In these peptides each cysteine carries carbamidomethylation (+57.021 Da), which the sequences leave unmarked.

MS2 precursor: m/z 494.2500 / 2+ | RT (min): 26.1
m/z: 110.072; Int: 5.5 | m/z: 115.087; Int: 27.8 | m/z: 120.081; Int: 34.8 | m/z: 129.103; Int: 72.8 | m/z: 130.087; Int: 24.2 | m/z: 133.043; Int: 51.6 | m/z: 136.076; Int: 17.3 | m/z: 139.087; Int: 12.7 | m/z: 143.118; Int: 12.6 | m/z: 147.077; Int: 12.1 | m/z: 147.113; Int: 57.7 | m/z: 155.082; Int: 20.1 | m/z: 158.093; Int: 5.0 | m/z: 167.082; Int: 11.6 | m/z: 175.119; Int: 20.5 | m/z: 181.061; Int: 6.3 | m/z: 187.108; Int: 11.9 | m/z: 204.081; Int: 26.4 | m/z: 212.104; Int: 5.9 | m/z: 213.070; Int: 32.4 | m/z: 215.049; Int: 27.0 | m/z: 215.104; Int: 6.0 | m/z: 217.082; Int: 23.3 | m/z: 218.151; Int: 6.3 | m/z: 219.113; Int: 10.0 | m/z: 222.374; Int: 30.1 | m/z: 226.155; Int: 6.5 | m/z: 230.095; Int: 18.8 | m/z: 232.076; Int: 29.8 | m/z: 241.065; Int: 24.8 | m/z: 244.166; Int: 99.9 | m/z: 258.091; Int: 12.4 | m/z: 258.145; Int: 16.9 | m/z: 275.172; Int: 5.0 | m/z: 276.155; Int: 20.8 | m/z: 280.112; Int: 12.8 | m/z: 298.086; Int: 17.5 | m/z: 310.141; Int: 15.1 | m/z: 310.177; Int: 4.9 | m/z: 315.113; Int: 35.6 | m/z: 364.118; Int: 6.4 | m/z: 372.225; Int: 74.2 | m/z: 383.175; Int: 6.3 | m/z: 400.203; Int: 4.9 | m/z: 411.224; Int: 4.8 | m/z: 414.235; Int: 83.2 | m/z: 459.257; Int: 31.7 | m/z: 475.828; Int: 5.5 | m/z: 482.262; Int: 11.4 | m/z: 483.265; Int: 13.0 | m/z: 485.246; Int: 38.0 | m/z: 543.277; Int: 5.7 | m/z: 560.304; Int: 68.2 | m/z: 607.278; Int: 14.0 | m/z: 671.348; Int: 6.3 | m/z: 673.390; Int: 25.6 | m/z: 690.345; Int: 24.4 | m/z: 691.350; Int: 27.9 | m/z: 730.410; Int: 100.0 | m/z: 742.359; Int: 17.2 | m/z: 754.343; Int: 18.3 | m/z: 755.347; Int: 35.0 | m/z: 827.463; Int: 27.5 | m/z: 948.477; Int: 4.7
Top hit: CPGLTSPGAK
Conf.: very strong
Alternatives: nothing close
Formula: C41H70N12O14S
Theoretical neutral mass: 986.4855 Da
Precursor error: -0.1 ppm
Bond coverage: 9 of 9
Order taken from the database: none
Annotated peaks: y1-H2O (129.103) | y1-NH3 (130.087) | a1 (133.043) | y1 (147.113) | internal-PG (155.082) | y2 (218.151) | a2 (230.095) | b2 (258.091) | y3-NH3 (258.145) | y3 (275.172) | b3 (315.113) | y4 (372.225) | y9++ (414.235) | y5 (459.257) | precursor-H2O++ (485.246) | y6-NH3 (543.277) | y6 (560.304) | y7 (673.390) | y8 (730.410) | y9 (827.463)

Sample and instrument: Biological source: Homo sapiens. Recorded for this sample: material: bladder tissue; method: LC-MS/MS, Q Exactive HF. Method used for fragmentation: HCD.